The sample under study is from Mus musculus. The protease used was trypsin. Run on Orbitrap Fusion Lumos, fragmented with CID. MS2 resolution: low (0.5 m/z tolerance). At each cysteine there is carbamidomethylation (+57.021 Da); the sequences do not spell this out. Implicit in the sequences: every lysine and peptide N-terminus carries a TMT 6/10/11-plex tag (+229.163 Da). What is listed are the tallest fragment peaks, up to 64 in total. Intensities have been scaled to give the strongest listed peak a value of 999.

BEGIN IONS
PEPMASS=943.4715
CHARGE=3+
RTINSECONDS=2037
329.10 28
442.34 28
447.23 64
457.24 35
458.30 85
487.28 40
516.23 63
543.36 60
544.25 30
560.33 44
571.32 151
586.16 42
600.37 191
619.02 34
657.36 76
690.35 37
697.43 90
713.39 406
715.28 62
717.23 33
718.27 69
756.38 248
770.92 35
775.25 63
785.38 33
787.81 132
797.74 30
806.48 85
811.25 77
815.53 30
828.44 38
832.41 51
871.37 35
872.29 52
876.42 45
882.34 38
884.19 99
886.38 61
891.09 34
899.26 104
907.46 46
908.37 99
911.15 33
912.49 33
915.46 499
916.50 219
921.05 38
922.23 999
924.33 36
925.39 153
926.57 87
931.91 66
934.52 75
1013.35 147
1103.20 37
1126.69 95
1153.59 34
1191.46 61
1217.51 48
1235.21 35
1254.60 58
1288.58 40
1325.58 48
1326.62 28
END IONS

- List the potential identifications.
  1. ENALVQM[Oxidation]ADASQAQLAMNHLSGQR | confident, 99%

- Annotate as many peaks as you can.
  447.23 -> y4 | 560.33 -> y5 | 600.37 -> y17 3+ or b9-H2O 2+ | 657.36 -> b4 | 697.43 -> y6 | 756.38 -> b5 | 770.92 -> y14 2+ | 787.81 -> b13 2+ | 806.48 -> y15 2+ | 811.25 -> y7 | 899.26 -> y17 2+ or b15-H2O 2+ | 908.37 -> b15 2+ | 924.33 -> y8-H2O | 925.39 -> y8-NH3 | 926.57 -> y8-NH3 isotope | 1013.35 -> y9 | 1126.69 -> y10 | 1217.51 -> b9 | 1235.21 -> b21 2+ | 1254.60 -> y11 | 1288.58 -> b10 | 1325.58 -> y12 | 1326.62 -> y12 isotope

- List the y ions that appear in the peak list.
  y4, y5, y6, y7, y9, y10, y11, y12, y14 and y15.

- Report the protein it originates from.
  Polypyrimidine tract-binding protein 3 (Ptbp3, Q8BHD7), residues 367 to 390.